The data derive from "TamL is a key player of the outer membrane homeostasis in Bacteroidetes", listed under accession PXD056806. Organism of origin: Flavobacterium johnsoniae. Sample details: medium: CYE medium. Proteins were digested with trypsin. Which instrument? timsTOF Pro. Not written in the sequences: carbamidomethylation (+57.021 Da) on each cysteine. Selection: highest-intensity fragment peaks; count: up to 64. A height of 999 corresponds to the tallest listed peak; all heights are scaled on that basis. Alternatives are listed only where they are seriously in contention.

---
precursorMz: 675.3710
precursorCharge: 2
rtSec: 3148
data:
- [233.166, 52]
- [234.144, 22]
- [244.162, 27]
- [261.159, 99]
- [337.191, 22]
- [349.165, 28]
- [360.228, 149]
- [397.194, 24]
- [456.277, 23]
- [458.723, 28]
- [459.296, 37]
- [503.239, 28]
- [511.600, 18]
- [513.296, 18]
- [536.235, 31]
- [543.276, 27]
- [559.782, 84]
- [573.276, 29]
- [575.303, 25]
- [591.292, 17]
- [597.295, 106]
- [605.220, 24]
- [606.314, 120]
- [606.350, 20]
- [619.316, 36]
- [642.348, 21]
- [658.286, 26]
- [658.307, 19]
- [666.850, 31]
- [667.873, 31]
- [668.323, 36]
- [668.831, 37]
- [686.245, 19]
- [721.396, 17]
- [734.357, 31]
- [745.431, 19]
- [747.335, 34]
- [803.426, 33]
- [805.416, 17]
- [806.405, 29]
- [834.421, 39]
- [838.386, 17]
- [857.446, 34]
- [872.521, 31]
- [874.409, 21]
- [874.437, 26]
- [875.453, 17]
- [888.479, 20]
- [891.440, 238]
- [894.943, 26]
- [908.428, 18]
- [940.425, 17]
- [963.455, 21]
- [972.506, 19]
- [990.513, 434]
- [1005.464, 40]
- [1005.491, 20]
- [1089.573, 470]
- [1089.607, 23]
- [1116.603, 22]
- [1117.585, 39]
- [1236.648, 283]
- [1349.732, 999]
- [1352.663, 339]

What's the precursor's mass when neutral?
By the relation M = (m/z − 1.00728) × 2, M is 1348.727 Da.

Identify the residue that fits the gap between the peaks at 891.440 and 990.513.
The difference is 99.073, which corresponds to valine (V), residue mass 99.068.

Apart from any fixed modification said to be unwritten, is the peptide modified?
The answer is no.

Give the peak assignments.
m/z 234.144: y2
m/z 349.165: y3
m/z 606.314: y5
m/z 834.421: y7
m/z 891.440: y8
m/z 990.513: y9
m/z 1089.573: y10
m/z 1236.648: y11
m/z 261.159: b2
m/z 360.228: b3
m/z 459.296: b4
m/z 872.521: b8
m/z 1116.603: b10
m/z 874.409: y8-NH3
m/z 972.506: y9-H2O
m/z 233.166: a2
m/z 666.850: parent-NH3++
m/z 1349.732: parent

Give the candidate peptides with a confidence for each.
* LFVVGDLKEDSK	0.99

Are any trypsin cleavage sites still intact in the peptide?
Missed cleavage count: 1; located after K8.